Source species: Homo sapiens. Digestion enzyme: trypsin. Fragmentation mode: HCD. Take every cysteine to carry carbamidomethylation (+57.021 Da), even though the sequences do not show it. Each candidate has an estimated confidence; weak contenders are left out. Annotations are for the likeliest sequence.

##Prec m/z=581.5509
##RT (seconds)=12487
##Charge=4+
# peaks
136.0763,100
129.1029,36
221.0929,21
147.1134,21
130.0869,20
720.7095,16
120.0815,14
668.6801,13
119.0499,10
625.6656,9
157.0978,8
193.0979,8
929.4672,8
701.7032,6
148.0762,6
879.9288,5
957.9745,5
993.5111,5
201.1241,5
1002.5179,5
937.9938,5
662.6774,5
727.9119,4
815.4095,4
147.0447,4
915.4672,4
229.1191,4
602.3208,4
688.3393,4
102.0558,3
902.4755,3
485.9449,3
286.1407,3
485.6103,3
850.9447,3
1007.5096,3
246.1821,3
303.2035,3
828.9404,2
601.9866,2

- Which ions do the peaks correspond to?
  102.0558 (Imm-E); 120.0815 (Imm-F); 129.1029 (y1-H2O); 130.0869 (y1-NH3); 136.0763 (Imm-Y); 147.1134 (y1); 157.0978 (internal GV); 193.0979 (a2); 201.1241 (internal SL); 221.0929 (b2); 229.1191 (internal VE); 246.1821 (y2); 286.1407 (internal GVE); 303.2035 (y3); 485.6103 (y12³⁺); 485.9449 (y12³⁺+i); 601.9866 (y15³⁺); 602.3208 (y15³⁺+i); 625.6656 (y16³⁺); 668.6801 (y17³⁺); 701.7032 (y18³⁺); 720.7095 (y19³⁺); 727.9119 (y12²⁺); 828.9404 (y14²⁺); 902.4755 (y15²⁺); 937.9938 (y16²⁺); 993.5111 (y17-H2O²⁺); 1002.5179 (y17²⁺)

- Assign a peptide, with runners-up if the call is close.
    YGVEAFSDSLRRELSYFGVK, probability 99%

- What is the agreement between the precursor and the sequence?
  The deviation from the calculated m/z of 581.5484 is +4.3 ppm.

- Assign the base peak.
  Assignment for m/z 136.0763: Imm-Y, i.e. the immonium ion of tyrosine.